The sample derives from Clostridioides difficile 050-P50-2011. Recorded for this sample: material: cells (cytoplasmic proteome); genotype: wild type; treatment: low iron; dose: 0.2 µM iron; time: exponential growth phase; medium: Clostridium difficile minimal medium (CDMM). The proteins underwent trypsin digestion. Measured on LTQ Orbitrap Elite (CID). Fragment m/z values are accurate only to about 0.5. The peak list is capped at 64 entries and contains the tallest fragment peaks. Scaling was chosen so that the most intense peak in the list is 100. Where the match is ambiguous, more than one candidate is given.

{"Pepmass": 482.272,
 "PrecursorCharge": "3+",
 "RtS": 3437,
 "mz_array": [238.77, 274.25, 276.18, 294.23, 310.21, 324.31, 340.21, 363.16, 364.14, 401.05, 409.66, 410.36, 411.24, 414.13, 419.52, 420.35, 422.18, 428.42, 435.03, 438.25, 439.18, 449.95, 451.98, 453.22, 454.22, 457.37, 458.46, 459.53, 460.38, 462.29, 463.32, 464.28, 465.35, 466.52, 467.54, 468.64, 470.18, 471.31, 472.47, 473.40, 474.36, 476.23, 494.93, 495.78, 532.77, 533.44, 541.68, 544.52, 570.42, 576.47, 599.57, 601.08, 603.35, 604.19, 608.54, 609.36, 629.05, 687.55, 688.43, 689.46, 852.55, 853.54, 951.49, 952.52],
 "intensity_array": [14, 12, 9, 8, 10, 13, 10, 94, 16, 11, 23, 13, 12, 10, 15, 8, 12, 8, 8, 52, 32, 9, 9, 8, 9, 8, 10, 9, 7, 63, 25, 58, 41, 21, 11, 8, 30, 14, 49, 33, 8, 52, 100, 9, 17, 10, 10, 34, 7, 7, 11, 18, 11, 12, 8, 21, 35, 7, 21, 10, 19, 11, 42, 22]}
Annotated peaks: 276.18 (y2) | 363.16 (y3) | 476.23 (y4) | 238.77 (y4(2+)) | 409.66 (y7(2+)) | 494.93 (y9(2+)) | 544.52 (y10(2+)) | 601.08 (y11(2+)) | 541.68 (b10(2+)) | 340.21 (b3-H2O) | 576.47 (b11-H2O(2+)) | 457.37 (b4 or y8-H2O(2+)) | 364.14 (y3 13C)
Top hit: EDIVGLKDVISTR [secure]
Mods: none
Elemental formula: C62H109N17O22
Share of listed intensity explained: 30%
Bonds covered: 7 of 12
Observed mass: 1443.794 Da